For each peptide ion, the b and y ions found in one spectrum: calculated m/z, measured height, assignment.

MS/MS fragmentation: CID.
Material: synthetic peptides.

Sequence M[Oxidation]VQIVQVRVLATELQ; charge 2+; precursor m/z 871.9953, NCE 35
247.111 ; intensité 2 (b2+)
260.160 ; intensité 65 (y2+)
375.170 ; intensité 61 (b3+)
389.203 ; intensité 87 (y3+)
465.274 ; intensité 1 (y8++)
485.779 ; intensité 12 (b8++)
488.254 ; intensité 74 (b4+)
490.251 ; intensité 173 (y4+)
535.313 ; intensité 28 (b9++)
561.288 ; intensité 319 (y5+)
578.838 ; intensité 7 (y10++)
587.322 ; intensité 116 (b5+)
591.855 ; intensité 67 (b10++)
627.374 ; intensité 118 (b11++)
674.372 ; intensité 102 (y6+)
677.897 ; intensité 164 (b12++)
715.381 ; intensité 58 (b6+)
742.419 ; intensité 488 (b13++)
748.943 ; intensité 25 (y13++)
773.440 ; intensité 55 (y7+)
798.961 ; intensité 799 (b14++)
814.449 ; intensité 189 (b7+)
929.541 ; intensité 242 (y8+)
970.550 ; intensité 88 (b8+)
1028.610 ; intensité 105 (y9+)
1069.619 ; intensité 229 (b9+)
1156.668 ; intensité 202 (y10+)
1182.703 ; intensité 1000 (b10+)
1253.740 ; intensité 557 (b11+)
1255.737 ; intensité 150 (y11+)
1354.787 ; intensité 407 (b12+)
1368.821 ; intensité 45 (y12+)
1483.830 ; intensité 237 (b13+)
1496.880 ; intensité 23 (y13+)
1595.948 ; intensité 2 (y14+)
1596.914 ; intensité 70 (b14+)

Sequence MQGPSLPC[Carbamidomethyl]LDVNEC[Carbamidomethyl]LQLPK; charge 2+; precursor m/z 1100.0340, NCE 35
317.128 ; intensité 1 (b3+)
357.250 ; intensité 15 (y3+)
414.181 ; intensité 1 (b4+)
485.308 ; intensité 14 (y4+)
501.213 ; intensité 5 (b5+)
598.392 ; intensité 20 (y5+)
608.306 ; intensité 1 (y10++)
614.297 ; intensité 101 (b6+)
711.349 ; intensité 4 (b7+)
758.423 ; intensité 38 (y6+)
793.389 ; intensité 85 (y13++)
849.931 ; intensité 18 (y14++)
871.380 ; intensité 8 (b8+)
887.466 ; intensité 28 (y7+)
893.447 ; intensité 3 (y15++)
941.974 ; intensité 61 (y16++)
984.464 ; intensité 26 (b9+)
1001.508 ; intensité 96 (y8+)
1034.514 ; intensité 16 (y18++)
1100.577 ; intensité 1 (y9+)
1198.559 ; intensité 23 (b11+)
1215.604 ; intensité 111 (y10+)
1312.602 ; intensité 9 (b12+)
1328.688 ; intensité 45 (y11+)
1441.645 ; intensité 12 (b13+)
1488.719 ; intensité 27 (y12+)
1585.771 ; intensité 1000 (y13+)
1601.676 ; intensité 4 (b14+)
1698.855 ; intensité 33 (y14+)
1714.760 ; intensité 7 (b15+)
1785.887 ; intensité 7 (y15+)
1842.818 ; intensité 18 (b16+)
1882.940 ; intensité 5 (y16+)
1939.962 ; intensité 21 (y17+)
1955.902 ; intensité 40 (b17+)

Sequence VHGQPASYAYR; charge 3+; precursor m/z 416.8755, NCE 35
119.071 ; intensité 1 (b2++)
175.119 ; intensité 7 (y1+)
205.113 ; intensité 8 (y3++)
211.611 ; intensité 1 (b4++)
237.135 ; intensité 75 (b2+)
260.137 ; intensité 147 (b5++)
286.645 ; intensité 144 (y4++)
294.156 ; intensité 9 (b3+)
295.656 ; intensité 1000 (b6++)
330.161 ; intensité 179 (y5++)
338.182 ; intensité 86 (y2+)
339.172 ; intensité 332 (b7++)
365.680 ; intensité 7 (y6++)
409.219 ; intensité 162 (y3+)
420.704 ; intensité 3 (b8++)
422.215 ; intensité 71 (b4+)
456.222 ; intensité 79 (b9++)
478.235 ; intensité 1 (y8++)
506.746 ; intensité 2 (y9++)
519.267 ; intensité 5 (b5+)
572.283 ; intensité 165 (y4+)
575.275 ; intensité 1 (y10++)
590.305 ; intensité 95 (b6+)
659.315 ; intensité 663 (y5+)
677.337 ; intensité 42 (b7+)
730.352 ; intensité 5 (y6+)
827.405 ; intensité 2 (y7+)
840.400 ; intensité 2 (b8+)

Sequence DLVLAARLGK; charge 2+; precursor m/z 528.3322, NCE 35
204.134 ; intensité 31 (y2+)
229.118 ; intensité 479 (b2+)
308.200 ; intensité 15 (y6++)
317.218 ; intensité 55 (y3+)
328.187 ; intensité 434 (b3+)
364.742 ; intensité 173 (y7++)
370.227 ; intensité 3 (b7++)
414.277 ; intensité 579 (y8++)
441.271 ; intensité 95 (b4+)
455.279 ; intensité 9 (b9++)
470.819 ; intensité 245 (y9++)
473.319 ; intensité 94 (y4+)
512.308 ; intensité 80 (b5+)
544.357 ; intensité 381 (y5+)
583.345 ; intensité 17 (b6+)
615.394 ; intensité 814 (y6+)
728.478 ; intensité 1000 (y7+)
739.446 ; intensité 88 (b7+)
827.546 ; intensité 194 (y8+)
852.530 ; intensité 72 (b8+)
909.552 ; intensité 74 (b9+)

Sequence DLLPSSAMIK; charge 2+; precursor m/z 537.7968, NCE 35
229.118 ; intensité 275 (b2+)
260.197 ; intensité 6 (y2+)
275.157 ; intensité 3 (y5++)
318.673 ; intensité 5 (y6++)
342.202 ; intensité 385 (b3+)
367.199 ; intensité 66 (y7++)
391.237 ; intensité 15 (y3+)
423.741 ; intensité 161 (y8++)
439.255 ; intensité 13 (b4+)
462.274 ; intensité 11 (y4+)
480.283 ; intensité 21 (y9++)
526.287 ; intensité 14 (b5+)
549.307 ; intensité 6 (y5+)
613.319 ; intensité 8 (b6+)
636.339 ; intensité 9 (y6+)
684.356 ; intensité 10 (b7+)
733.391 ; intensité 1000 (y7+)
815.397 ; intensité 9 (b8+)
846.475 ; intensité 113 (y8+)
928.481 ; intensité 27 (b9+)
959.559 ; intensité 1 (y9+)

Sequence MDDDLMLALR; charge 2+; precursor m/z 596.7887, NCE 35
175.119 ; intensité 64 (y1+)
247.075 ; intensité 174 (b2+)
288.203 ; intensité 333 (y2+)
302.186 ; intensité 5 (y5++)
358.728 ; intensité 6 (y6++)
359.240 ; intensité 762 (y3+)
362.102 ; intensité 129 (b3+)
416.241 ; intensité 19 (y7++)
472.324 ; intensité 880 (y4+)
477.129 ; intensité 256 (b4+)
531.268 ; intensité 17 (y9++)
590.213 ; intensité 146 (b5+)
603.365 ; intensité 1000 (y5+)
716.449 ; intensité 334 (y6+)
721.253 ; intensité 392 (b6+)
831.476 ; intensité 183 (y7+)
834.337 ; intensité 334 (b7+)
905.374 ; intensité 249 (b8+)
946.503 ; intensité 629 (y8+)
1018.458 ; intensité 162 (b9+)
1061.530 ; intensité 333 (y9+)